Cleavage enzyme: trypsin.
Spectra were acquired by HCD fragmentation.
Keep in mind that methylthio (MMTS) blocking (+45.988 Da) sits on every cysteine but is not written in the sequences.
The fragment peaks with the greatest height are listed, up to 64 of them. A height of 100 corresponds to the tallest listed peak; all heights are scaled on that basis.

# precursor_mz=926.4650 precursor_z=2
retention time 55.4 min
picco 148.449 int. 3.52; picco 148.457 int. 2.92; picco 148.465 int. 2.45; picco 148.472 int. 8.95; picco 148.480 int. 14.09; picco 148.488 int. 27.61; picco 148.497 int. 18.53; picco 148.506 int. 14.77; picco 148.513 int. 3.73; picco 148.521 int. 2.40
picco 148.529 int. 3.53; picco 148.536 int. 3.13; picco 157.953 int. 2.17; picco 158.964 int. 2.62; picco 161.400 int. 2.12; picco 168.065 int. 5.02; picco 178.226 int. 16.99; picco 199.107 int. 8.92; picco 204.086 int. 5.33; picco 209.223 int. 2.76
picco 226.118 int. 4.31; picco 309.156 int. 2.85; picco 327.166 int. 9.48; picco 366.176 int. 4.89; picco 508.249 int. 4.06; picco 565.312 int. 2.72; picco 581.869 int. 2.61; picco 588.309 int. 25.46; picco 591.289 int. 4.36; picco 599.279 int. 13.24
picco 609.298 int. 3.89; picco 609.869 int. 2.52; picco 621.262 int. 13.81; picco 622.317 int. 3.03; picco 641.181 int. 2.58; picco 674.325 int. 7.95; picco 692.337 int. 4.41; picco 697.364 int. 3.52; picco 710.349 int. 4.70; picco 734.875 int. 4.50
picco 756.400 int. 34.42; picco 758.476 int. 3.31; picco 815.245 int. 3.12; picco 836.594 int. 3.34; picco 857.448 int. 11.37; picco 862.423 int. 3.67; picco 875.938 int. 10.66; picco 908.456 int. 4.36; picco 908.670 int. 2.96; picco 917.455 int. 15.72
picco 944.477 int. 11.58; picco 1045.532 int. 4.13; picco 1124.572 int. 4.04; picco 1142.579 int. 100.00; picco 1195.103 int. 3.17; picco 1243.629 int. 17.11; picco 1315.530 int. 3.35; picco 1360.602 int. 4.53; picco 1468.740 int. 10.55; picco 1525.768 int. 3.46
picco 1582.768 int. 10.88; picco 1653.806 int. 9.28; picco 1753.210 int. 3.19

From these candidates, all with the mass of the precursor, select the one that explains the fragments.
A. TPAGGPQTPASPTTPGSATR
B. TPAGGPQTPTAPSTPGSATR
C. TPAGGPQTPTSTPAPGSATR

C, that is, TPAGGPQTPTSTPAPGSATR. How many b and y ions does each candidate match? 15 for A, 17 for B and 19 for C.

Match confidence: 0.99
Peak assignments: 588.31 y6; 756.40 y8; 857.45 y9; 944.48 y10; 1045.53 y11; 1142.58 y12; 1243.63 y13; 622.32 y13 2+; 1468.74 y15; 734.88 y15 2+; 1525.77 y16; 1582.77 y17; 1653.81 y18; 875.94 y19 2+; 199.11 b2; 327.17 b4; 609.30 b7; 710.35 b8; 908.46 b10; 1124.57 y12-H2O; 309.16 b4-H2O; 366.18 b5-H2O; 591.29 b7-H2O; 692.34 b8-H2O; 917.46 p-H2O 2+; 226.12 internal PQ; 508.25 internal PAGGPQ